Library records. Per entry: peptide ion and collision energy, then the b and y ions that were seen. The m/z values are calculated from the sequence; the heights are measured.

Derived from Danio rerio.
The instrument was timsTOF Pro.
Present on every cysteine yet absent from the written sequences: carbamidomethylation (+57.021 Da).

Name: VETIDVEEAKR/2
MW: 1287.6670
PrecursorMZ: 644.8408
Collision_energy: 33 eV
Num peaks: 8
330.166 25 b3
503.294 40 y4
558.277 9 b5
632.336 100 y5
731.405 47 y6
846.432 49 y7
959.516 44 y8
1060.563 32 y9

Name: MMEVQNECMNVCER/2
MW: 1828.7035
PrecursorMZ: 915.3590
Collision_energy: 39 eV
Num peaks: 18
263.088 24 b2
304.162 14 y2
392.131 100 b3
464.192 37 y3
491.199 23 b4
563.261 15 y4
619.258 21 b5
677.304 14 y5
733.301 27 b6
808.344 37 y6
862.343 26 b7
968.375 8 y7
1097.417 15 y8
1153.414 13 b9
1211.460 16 y9
1339.519 8 y10
1366.526 8 b11
1438.587 8 y11

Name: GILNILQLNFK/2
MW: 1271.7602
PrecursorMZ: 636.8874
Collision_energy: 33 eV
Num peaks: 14
284.197 36 b3
294.181 47 y2
398.240 16 b4
408.224 46 y3
511.324 9 b5
521.308 14 y4
624.408 4 b6
649.367 10 y5
752.466 15 b7
762.451 100 y6
865.551 4 b8
875.535 40 y7
989.578 51 y8
1102.662 19 y9

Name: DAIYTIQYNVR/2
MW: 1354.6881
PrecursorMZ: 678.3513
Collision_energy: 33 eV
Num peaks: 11
274.187 20 y2
300.155 14 b3
388.230 7 y3
463.219 29 b4
551.294 51 y4
564.266 7 b5
679.352 100 y5
792.436 75 y6
893.484 69 y7
1056.547 50 y8
1169.631 7 y9

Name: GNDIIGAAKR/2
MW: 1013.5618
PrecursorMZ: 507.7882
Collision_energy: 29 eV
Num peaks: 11
287.099 100 b3
303.214 10 y2
374.251 14 y3
400.183 41 b4
445.288 12 y4
502.310 18 y5
513.267 6 b5
615.394 31 y6
712.362 3 b8
728.478 16 y7
843.505 13 y8

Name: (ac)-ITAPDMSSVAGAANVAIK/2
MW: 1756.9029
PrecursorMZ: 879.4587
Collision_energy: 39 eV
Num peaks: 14
328.187 10 b3
331.234 8 y3
430.302 40 y4
544.345 17 y5
615.382 19 y6
686.420 36 y7
743.441 100 y8
814.478 93 y9
845.371 38 b8
913.547 45 y10
944.439 49 b9
1015.477 9 b10
1072.498 8 b11
1143.535 9 b12

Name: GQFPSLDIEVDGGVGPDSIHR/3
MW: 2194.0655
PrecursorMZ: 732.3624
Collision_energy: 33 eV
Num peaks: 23
333.156 19 b3
391.201 53 y7++
425.262 84 y3
430.208 44 b4
440.735 99 y8++
497.757 100 y10++
512.294 51 y4
555.270 77 y11++
630.325 29 b6
724.374 53 y6
725.868 12 y14++
745.352 70 b7
781.395 53 y7
783.381 16 y15++
880.464 30 y8
883.439 82 y17++
931.966 90 y18++
987.478 31 b9
994.506 30 y10
1005.500 83 y19++
1109.533 13 y11
1208.602 27 y12
1450.729 14 y14

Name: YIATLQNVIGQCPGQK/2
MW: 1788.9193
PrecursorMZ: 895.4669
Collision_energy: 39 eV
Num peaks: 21
277.155 34 b2
332.193 41 y3
348.192 86 b3
429.246 100 y4
449.239 51 b4
562.324 34 b5
589.276 62 y5
690.382 14 b6
717.335 13 y6
774.356 40 y7
804.425 7 b7
887.440 22 y8
903.493 6 b8
986.509 18 y9
1016.578 46 b9
1073.599 10 b10
1100.552 28 y10
1201.658 26 b11
1228.610 6 y11
1341.694 16 y12
1513.779 12 y14

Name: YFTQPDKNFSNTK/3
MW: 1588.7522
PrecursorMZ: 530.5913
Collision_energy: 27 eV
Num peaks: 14
311.139 39 b2
362.203 66 y3
412.187 50 b3
449.235 55 y4
525.764 65 y9++
589.794 82 y10++
596.304 15 y5
637.298 58 b5
640.318 100 y11++
710.347 65 y6
713.852 58 y12++
838.442 32 y7
953.469 65 y8
1050.521 40 y9

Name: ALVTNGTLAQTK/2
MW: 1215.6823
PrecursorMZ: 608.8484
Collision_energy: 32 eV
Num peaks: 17
185.128 4 b2
248.160 6 y2
284.197 4 b3
376.219 23 y3
385.245 7 b4
447.256 31 y4
499.287 2 b5
556.309 5 b6
560.340 21 y5
657.357 4 b7
661.388 15 y6
718.409 56 y7
832.452 53 y8
933.500 100 y9
969.536 1 b10
1032.568 10 y10
1145.652 1 y11

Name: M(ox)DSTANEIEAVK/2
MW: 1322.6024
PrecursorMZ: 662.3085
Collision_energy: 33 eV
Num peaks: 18
246.181 24 y2
263.070 93 b2
317.218 45 y3
350.102 63 b3
446.261 72 y4
451.149 38 b4
522.186 16 b5
559.345 87 y5
636.229 26 b6
688.388 34 y6
765.272 83 b7
802.430 70 y7
873.468 59 y8
974.515 48 y9
1007.399 24 b9
1061.547 52 y10
1078.436 100 b10
1176.574 13 y11

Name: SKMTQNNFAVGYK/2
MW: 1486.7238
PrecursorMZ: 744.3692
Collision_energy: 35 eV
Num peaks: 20
216.134 33 b2
310.176 15 y2
347.175 38 b3
367.198 98 y3
448.222 10 b4
466.266 100 y4
537.303 19 y5
576.281 10 b5
684.372 22 y6
690.324 18 b6
798.414 26 y7
804.367 9 b7
912.457 39 y8
951.435 25 b8
1022.472 7 b9
1040.516 22 y9
1121.541 39 b10
1141.564 16 y10
1178.562 10 b11
1272.604 15 y11

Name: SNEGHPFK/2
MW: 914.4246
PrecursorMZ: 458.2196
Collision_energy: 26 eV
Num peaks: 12
202.082 9 b2
294.181 8 y2
331.125 10 b3
388.146 9 b4
391.234 100 y3
525.205 14 b5
528.293 8 y4
585.314 22 y5
622.258 18 b6
714.357 33 y6
769.326 6 b7
828.400 7 y7